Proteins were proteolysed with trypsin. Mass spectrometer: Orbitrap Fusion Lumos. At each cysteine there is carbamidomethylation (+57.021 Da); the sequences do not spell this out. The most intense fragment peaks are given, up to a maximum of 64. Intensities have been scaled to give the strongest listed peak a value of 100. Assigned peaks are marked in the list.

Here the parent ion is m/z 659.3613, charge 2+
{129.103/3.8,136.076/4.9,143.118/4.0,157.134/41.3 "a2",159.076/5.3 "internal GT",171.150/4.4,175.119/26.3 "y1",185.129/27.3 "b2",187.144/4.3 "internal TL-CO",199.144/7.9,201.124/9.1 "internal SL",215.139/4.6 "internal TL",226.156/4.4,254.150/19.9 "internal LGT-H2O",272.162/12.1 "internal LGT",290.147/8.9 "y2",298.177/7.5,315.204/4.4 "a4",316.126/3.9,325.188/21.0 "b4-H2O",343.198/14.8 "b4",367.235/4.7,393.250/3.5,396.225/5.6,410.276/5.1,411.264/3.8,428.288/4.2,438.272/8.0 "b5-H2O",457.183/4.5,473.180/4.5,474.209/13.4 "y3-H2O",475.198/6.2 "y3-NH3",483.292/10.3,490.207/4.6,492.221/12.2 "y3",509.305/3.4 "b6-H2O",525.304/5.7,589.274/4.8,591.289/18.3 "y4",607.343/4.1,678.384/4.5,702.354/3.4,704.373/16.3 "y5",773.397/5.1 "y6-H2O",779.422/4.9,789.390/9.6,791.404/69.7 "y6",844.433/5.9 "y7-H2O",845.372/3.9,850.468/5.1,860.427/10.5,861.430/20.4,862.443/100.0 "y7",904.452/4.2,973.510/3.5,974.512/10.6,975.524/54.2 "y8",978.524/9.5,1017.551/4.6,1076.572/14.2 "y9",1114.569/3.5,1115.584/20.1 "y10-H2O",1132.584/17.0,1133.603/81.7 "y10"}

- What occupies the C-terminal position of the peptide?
  Arginine (R).

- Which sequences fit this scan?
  {"ALGTLASLVW[+15.9949]DR": "probable"}

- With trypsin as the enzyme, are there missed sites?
  No site was missed.

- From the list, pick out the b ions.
  b2 and b4.

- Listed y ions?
  y1, y2, y3, y4, y5, y6, y7, y8, y9 and y10.

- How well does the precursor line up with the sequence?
  By calculation the m/z is 659.3617, which means an error of -0.6 ppm.